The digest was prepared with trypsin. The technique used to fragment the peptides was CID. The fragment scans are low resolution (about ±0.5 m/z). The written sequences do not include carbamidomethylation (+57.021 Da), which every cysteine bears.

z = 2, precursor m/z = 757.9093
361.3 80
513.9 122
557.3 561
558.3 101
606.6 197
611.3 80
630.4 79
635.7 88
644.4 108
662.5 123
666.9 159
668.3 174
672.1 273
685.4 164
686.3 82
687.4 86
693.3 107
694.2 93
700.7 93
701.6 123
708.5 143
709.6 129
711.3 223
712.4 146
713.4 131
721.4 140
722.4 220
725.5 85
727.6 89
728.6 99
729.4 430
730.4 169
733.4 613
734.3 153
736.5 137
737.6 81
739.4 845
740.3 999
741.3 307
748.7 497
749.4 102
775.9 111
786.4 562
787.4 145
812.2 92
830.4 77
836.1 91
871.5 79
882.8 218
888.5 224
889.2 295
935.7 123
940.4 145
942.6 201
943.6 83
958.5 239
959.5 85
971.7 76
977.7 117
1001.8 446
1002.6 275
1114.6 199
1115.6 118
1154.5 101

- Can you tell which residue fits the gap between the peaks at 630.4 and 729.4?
  Between the peaks lies a gap of 99.0, matching valine (V), for which the residue mass is 99.1.

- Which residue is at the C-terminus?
  K, that is, lysine.

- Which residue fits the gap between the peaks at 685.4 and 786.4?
  Taking the difference yields 101.0, in agreement with threonine (T), residue mass 101.0.

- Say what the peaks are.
  361.3: y3 +TLK | 557.3: y5 +PV | 685.4: y6 +Q | 786.4: y7 +T | 942.6: y9 +GV | 1114.6: y11 +GD | 722.4: y14++ +TVE | 630.4: b7 | 729.4: b8 +V | 830.4: b9 +T | 958.5: b10 +Q | 1154.5: b12 +PV | 711.3: b8-H2O | 940.4: b10-H2O | 748.7: parent-H2O++ | 558.3: y5 iso1 | 686.3: y6 iso1 | 730.4: b8 iso1 | 787.4: y7 iso1 | 943.6: y9 iso1 | 959.5: b10 iso1 | 1115.6: y11 iso1

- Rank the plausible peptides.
  ATVEGDGVTQPVTLK
Match confidence: 99%

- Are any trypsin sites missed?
  Zero.

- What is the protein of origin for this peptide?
  Upf1 domain-containing protein (CHLRE_02g092500v5, A0A2K3E1C7), residues 280 to 294.

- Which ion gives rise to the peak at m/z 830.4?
  The peak at m/z 830.4 belongs to b9, i.e. the first 9 residues (ATVEGDGVT), charge 1+.